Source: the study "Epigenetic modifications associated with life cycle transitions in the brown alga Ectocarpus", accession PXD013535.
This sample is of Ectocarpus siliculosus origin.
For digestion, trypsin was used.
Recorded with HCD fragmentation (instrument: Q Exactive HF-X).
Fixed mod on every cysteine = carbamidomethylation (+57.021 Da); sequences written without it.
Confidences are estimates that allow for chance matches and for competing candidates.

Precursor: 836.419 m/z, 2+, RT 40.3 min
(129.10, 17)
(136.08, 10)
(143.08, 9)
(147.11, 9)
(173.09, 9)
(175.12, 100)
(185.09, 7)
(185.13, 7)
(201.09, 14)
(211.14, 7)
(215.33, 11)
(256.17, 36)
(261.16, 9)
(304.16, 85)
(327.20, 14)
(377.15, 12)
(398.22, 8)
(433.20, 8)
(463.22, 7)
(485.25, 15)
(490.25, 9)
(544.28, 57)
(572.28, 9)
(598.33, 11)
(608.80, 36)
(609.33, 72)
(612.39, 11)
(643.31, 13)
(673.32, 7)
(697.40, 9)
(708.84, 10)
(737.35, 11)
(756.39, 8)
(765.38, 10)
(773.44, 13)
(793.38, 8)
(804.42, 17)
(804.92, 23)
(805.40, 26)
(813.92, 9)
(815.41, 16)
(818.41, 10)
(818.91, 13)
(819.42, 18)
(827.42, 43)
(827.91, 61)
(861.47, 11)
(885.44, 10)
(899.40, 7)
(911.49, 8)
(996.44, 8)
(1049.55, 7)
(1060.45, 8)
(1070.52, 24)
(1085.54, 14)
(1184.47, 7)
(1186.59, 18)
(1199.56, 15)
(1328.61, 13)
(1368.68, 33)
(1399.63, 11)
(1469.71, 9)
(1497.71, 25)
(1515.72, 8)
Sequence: AALAEEGQEIAREER
Posterior probability: 99%
Could also be: none found
Modifications: none; Chemical formula: C68H114N22O27; Share of listed intensity explained: 58%; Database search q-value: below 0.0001; From protein: Uncharacterized protein (Esi_0008_0044, D7G6V9); Location: 67-81; Protein's organism: Ectocarpus siliculosus; Observed mass: 1670.823 Da
Ions assigned:
m/z 143.08: b2
m/z 173.09: int(AE-CO)
m/z 175.12: y1
m/z 185.13: int(AL)
m/z 201.09: int(AE)
m/z 256.17: b3
m/z 304.16: y2
m/z 327.20: b4
m/z 433.20: y3
m/z 544.28: y9²⁺
m/z 572.28: y4-NH3
m/z 608.80: y10²⁺
m/z 643.31: y5-NH3
m/z 673.32: y11²⁺
m/z 708.84: y12²⁺
m/z 756.39: y6-NH3
m/z 765.38: y13²⁺
m/z 827.42: prec-H2O²⁺
m/z 827.91: prec-H2O²⁺ iso1
m/z 885.44: y7-NH3
m/z 899.40: b9
m/z 1070.52: y9-NH3
m/z 1199.56: y10-NH3
m/z 1328.61: y11-NH3
m/z 1368.68: b13
m/z 1399.63: y12-NH3
m/z 1497.71: b14